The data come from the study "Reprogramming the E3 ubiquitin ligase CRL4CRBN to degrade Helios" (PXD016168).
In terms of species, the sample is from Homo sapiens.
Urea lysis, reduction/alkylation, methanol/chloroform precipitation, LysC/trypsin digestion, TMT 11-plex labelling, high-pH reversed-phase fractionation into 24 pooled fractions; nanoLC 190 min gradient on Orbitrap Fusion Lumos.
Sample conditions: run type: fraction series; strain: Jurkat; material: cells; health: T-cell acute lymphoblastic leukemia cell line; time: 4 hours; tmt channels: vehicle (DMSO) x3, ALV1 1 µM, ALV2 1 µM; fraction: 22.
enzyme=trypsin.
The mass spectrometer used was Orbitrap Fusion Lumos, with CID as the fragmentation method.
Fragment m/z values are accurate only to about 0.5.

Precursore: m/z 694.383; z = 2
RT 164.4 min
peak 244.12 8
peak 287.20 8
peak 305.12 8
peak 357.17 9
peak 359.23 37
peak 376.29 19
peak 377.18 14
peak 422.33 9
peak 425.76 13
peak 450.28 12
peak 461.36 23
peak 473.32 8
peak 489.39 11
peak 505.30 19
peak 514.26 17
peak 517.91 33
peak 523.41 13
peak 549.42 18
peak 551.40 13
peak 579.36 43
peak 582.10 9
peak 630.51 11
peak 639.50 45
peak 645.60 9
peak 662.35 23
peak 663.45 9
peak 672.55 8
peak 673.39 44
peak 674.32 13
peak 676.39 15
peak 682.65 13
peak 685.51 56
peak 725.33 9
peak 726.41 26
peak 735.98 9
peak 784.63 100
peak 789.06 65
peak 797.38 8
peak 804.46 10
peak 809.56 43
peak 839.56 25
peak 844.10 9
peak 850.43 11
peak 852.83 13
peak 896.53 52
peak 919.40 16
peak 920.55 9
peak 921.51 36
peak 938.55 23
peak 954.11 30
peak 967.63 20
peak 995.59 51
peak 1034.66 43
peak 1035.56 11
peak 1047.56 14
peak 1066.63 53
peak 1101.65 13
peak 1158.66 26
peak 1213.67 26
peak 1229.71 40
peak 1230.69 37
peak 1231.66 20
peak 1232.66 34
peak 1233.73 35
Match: [TMT6plex]-GYEFLGVAFR, near certain, 99%
Formula: C64[13C]4H99N14[15N]O16 | Explained intensity: 36% | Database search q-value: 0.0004 | Neutral mass: 1386.751 Da | Residues the ladder does not order: none
Labelled peaks: 287.20 is b1+ | 376.29 is y3-NH3+ | 422.33 is a2+ | 450.28 is b2+ | 549.42 is y5+ | 551.40 is a3+ or y9++ | 579.36 is b3+ | 662.35 is y6+ | 663.45 is y6+ M+1 | 685.51 is prec-H2O++ | 726.41 is b4+ | 809.56 is y7+ | 839.56 is b5+ | 896.53 is b6+ | 938.55 is y8+ | 967.63 is a7+ | 995.59 is b7+ | 1066.63 is b8+ | 1101.65 is y9+ | 1213.67 is b9+